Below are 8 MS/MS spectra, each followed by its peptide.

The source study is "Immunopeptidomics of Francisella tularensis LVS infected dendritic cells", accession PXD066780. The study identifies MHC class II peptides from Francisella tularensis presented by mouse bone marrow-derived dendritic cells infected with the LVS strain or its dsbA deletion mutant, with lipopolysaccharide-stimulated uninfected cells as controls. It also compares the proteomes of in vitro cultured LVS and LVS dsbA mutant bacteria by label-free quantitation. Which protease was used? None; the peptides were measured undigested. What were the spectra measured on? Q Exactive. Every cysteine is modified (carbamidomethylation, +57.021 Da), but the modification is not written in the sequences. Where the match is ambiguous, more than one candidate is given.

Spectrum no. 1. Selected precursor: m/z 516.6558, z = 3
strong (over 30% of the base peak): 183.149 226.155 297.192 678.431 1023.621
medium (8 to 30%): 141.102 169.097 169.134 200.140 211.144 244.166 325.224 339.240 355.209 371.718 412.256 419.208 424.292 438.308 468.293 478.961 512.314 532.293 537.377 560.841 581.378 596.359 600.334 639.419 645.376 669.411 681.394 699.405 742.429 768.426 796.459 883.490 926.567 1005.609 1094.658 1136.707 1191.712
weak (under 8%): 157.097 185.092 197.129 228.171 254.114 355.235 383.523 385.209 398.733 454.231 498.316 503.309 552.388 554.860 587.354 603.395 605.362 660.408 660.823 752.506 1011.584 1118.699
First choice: IPKVVKSPSSLPAKP 0.99
Mods: none
Molecular formula: C72H126N18O19
Calculated mass: 1546.9447 Da
Intensity explained: 60%
Bonds covered: 11 of 14
Protein match: SLAM family member 7 (Slamf7, Q8BHK6)
Protein positions: 307-321
Peak assignments: 183.15 -> a2 | 211.14 -> b2 | 226.16 -> y2-18 | 244.17 -> y2 | 297.19 -> y3-18 | 325.22 -> internal PKV | 339.24 -> b3 | 385.21 -> internal PSSL | 398.73 -> y8^2 | 412.26 -> y4 | 424.29 -> internal PKVV | 438.31 -> b4 | 478.96 -> y14^3 | 503.31 -> b10-18^2 | 512.31 -> b10^2 | 537.38 -> b5 | 552.39 -> internal PKVVK | 596.36 -> y12-18^2 | 605.36 -> y12^2 | 639.42 -> internal PKVVKS | 660.41 -> y13-18^2 | 669.41 -> y13^2 | 681.39 -> y7-18 | 699.41 -> y7 | 752.51 -> b7 | 796.46 -> y8 | 883.49 -> y9 | 1005.61 -> b10-18 | 1011.58 -> y10 | 1023.62 -> b10 | 1118.70 -> b11-18 | 1136.71 -> b11 | 1191.71 -> y12-18

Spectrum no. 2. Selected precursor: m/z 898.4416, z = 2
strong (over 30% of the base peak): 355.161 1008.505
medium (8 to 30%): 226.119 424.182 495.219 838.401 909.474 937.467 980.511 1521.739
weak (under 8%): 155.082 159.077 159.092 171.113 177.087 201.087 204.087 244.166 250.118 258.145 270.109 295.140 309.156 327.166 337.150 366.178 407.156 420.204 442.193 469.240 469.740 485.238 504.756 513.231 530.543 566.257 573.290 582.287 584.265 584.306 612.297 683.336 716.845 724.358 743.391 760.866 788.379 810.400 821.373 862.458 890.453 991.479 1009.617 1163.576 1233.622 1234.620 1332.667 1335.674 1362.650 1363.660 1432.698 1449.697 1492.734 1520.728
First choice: RSFFWNVAPGAESAVAS 0.99
Mods: none
Molecular formula: C82H118N22O24
Calculated mass: 1794.8689 Da
Intensity explained: 68%
Bonds covered: 9 of 16
Protein match: Nicastrin (Ncstn, P57716)
Protein positions: 284-300
Peak assignments: 155.08 -> internal PG | 159.08 -> y2-18 | 159.09 -> imm W | 171.11 -> internal VA | 177.09 -> y2 | 201.09 -> internal AE | 226.12 -> internal APG | 258.15 -> y3-18 | 355.16 -> internal PGAE | 442.19 -> internal PGAES | 504.76 -> b8^2 | 513.23 -> internal PGAESA | 724.36 -> b5 | 760.87 -> b14^2 | 788.38 -> y9 | 810.40 -> b15^2 | 821.37 -> b6-17 | 838.40 -> b6 | 909.47 -> a7 | 937.47 -> b7 | 980.51 -> a8 | 991.48 -> b8-17 | 1008.51 -> b8 | 1233.62 -> b11 | 1362.65 -> b12 | 1449.70 -> b13 | 1492.73 -> a14 | 1520.73 -> b14

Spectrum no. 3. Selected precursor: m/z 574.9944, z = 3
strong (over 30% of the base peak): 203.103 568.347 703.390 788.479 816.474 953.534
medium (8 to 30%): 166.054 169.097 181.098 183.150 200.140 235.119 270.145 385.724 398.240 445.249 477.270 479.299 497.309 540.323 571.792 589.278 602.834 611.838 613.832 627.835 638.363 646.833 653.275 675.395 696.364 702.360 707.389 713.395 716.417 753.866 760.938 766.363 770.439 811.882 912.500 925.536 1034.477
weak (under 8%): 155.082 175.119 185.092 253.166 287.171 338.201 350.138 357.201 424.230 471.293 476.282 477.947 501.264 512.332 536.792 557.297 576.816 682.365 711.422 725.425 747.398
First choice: IRGNVYIHPTAKVAPS 0.90
Mods: none
Molecular formula: C78H127N23O21
Calculated mass: 1721.9577 Da
Intensity explained: 67%
Bonds covered: 7 of 15
Protein match: Mannose-1-phosphate guanylyltransferase regulatory subunit alpha (Gmppa, Q922H4)
Protein positions: 283-298
Peak assignments: 169.10 -> internal AP | 185.09 -> y2-18 | 200.14 -> internal AK | 203.10 -> y2 | 235.12 -> internal HP | 253.17 -> b2-17 | 270.15 -> internal PTA | 385.72 -> y8^2 | 398.24 -> internal PTAK | 424.23 -> b4-17 | 445.25 -> y9-18^2 | 477.27 -> b8^2 | 497.31 -> internal PTAKV | 512.33 -> a5 | 540.32 -> b5 | 568.35 -> internal PTAKVA | 602.83 -> b11-18^2 | 611.84 -> b11^2 | 675.40 -> a6 | 703.39 -> b6 | 716.42 -> b13-18^2 | 725.43 -> b13^2 | 760.94 -> b14^2 | 770.44 -> y8 | 788.48 -> a7 | 816.47 -> b7 | 925.54 -> a8 | 953.53 -> b8

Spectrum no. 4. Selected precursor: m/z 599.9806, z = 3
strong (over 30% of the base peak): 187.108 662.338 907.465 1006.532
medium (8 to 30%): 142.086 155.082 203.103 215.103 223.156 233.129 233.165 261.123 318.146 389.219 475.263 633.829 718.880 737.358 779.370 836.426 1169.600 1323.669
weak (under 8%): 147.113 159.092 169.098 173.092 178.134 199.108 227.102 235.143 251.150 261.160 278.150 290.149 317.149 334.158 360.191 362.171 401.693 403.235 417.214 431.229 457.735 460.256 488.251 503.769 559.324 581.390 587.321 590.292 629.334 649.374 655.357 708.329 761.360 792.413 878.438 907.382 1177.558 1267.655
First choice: DVFLGPYVAVFDRGDK 0.99
Mods: none
Molecular formula: C84H124N20O24
Calculated mass: 1796.9097 Da
Intensity explained: 77%
Bonds covered: 12 of 15
Protein match: Napsin-A (Napsa, O09043)
Protein positions: 370-385
Peak assignments: 147.11 -> y1 | 155.08 -> internal GP | 187.11 -> a2 | 215.10 -> b2 | 233.13 -> internal PY-28 | 233.17 -> internal FL-28 | 261.12 -> internal PY | 261.16 -> internal FL | 318.15 -> internal GPY | 360.19 -> internal PYV | 362.17 -> b3 | 417.21 -> internal GPYV | 431.23 -> internal LGPY | 503.77 -> y9^2 | 590.29 -> y5 | 629.33 -> b6 | 633.83 -> y11^2 | 662.34 -> y12^2 | 718.88 -> y13^2 | 737.36 -> y6 | 792.41 -> y14^2 | 836.43 -> y7 | 907.47 -> y8 | 1006.53 -> y9 | 1169.60 -> y10 | 1323.67 -> b12

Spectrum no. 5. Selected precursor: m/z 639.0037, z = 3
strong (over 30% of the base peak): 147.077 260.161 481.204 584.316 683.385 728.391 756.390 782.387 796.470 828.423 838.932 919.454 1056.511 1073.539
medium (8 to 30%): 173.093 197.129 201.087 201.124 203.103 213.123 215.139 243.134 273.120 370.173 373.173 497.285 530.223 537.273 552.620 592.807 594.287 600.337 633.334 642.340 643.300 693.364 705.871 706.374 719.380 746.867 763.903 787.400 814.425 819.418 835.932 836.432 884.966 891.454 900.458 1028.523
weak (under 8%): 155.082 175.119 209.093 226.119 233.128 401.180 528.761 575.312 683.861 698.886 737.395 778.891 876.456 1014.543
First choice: RDEELIYHKVTAAELQ 0.99
Mods: none
Molecular formula: C84H135N23O28
Calculated mass: 1913.9847 Da
Intensity explained: 51%
Bonds covered: 12 of 15
Protein match: Endothelin-converting enzyme 1 (Ece1, Q4PZA2)
Protein positions: 324-339
Peak assignments: 147.08 -> y1 | 155.08 -> internal TA-18 | 173.09 -> internal TA | 201.09 -> internal AE | 201.12 -> internal VT | 243.13 -> y2-17 | 260.16 -> y2 | 373.17 -> internal TAAE | 401.18 -> b3 | 528.76 -> b8^2 | 530.22 -> b4 | 592.81 -> b9^2 | 633.33 -> precursor-17^3 | 642.34 -> b10^2 | 643.30 -> b5 | 683.86 -> b11-18^2 | 719.38 -> b12-18^2 | 728.39 -> b12^2 | 756.39 -> b6 | 763.90 -> b13^2 | 819.42 -> b14-18^2 | 828.42 -> b14^2 | 876.46 -> b15-17^2 | 884.97 -> b15^2 | 891.45 -> a7 | 919.45 -> b7 | 1028.52 -> a8 | 1056.51 -> b8

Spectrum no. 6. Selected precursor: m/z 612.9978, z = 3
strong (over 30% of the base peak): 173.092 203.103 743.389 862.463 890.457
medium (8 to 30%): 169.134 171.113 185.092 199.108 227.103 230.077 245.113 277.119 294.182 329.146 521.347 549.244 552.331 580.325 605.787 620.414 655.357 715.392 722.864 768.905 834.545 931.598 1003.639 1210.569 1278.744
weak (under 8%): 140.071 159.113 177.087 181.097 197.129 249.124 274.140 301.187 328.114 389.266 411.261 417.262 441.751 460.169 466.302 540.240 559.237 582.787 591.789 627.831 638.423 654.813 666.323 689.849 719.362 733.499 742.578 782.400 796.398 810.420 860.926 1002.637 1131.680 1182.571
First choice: TEDNVFEAPTLVKVFK 0.99
Mods: none
Molecular formula: C85H133N19O26
Calculated mass: 1835.9669 Da
Intensity explained: 30%
Bonds covered: 11 of 15
Protein match: CD166 antigen (Alcam, Q61490)
Protein positions: 117-132
Peak assignments: 197.13 -> y3^2 | 203.10 -> a2 | 294.18 -> y2 | 328.11 -> b3-18 | 329.15 -> internal DNV | 411.26 -> internal PTLV | 460.17 -> b4 | 466.30 -> y8^2 | 521.35 -> y4 | 559.24 -> b5 | 620.41 -> y5 | 638.42 -> internal PTLVKV | 722.86 -> b13^2 | 733.50 -> y6 | 834.55 -> y7 | 931.60 -> y8 | 1002.64 -> y9 | 1131.68 -> y10 | 1278.74 -> y11

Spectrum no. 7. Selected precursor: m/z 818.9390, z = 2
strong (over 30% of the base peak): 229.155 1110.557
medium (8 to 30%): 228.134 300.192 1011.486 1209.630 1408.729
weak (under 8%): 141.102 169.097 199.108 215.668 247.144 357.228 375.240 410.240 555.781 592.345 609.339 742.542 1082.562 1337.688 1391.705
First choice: KFVYAGSNSGVVQAPL 0.90
Mods: none
Molecular formula: C75H117N19O22
Calculated mass: 1635.8621 Da
Intensity explained: 96%
Bonds covered: 7 of 15
Protein match: Semaphorin-4D (Sema4d, O09126)
Protein positions: 485-500
Peak assignments: 141.10 -> internal AP-28 | 169.10 -> internal AP | 228.13 -> internal VQ | 229.16 -> y2 | 247.14 -> internal FV | 300.19 -> y3 | 357.23 -> b3-18 | 375.24 -> b3 | 410.24 -> y4-18 | 555.78 -> b11^2 | 609.34 -> b5 | 1011.49 -> b10 | 1082.56 -> a11 | 1110.56 -> b11 | 1209.63 -> b12 | 1337.69 -> b13 | 1391.71 -> b14-17 | 1408.73 -> b14

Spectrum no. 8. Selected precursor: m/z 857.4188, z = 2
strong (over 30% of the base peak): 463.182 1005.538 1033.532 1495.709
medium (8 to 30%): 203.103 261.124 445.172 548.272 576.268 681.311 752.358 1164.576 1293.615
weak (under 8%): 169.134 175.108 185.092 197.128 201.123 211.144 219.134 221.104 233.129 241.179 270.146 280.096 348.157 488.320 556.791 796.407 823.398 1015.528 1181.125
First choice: TTETYRAPLPYSDIS 0.90
Mods: none
Molecular formula: C76H116N18O27
Calculated mass: 1712.8257 Da
Intensity explained: 79%
Bonds covered: 5 of 14
Protein match: GPI-anchor transamidase component PIGS (Pigs, Q6PD26)
Protein positions: 38-52
Peak assignments: 175.11 -> a2 | 185.09 -> b2-18 | 201.12 -> y2-18 | 203.10 -> b2 | 211.14 -> internal PL | 219.13 -> y2 | 233.13 -> internal PY-28 | 261.12 -> internal PY | 348.16 -> internal PYS | 463.18 -> internal PYSD | 556.79 -> b10-18^2 | 576.27 -> internal PYSDI | 681.31 -> y6 | 752.36 -> b6 | 823.40 -> b7 | 1005.54 -> a9 | 1015.53 -> b9-18 | 1033.53 -> b9 | 1495.71 -> b13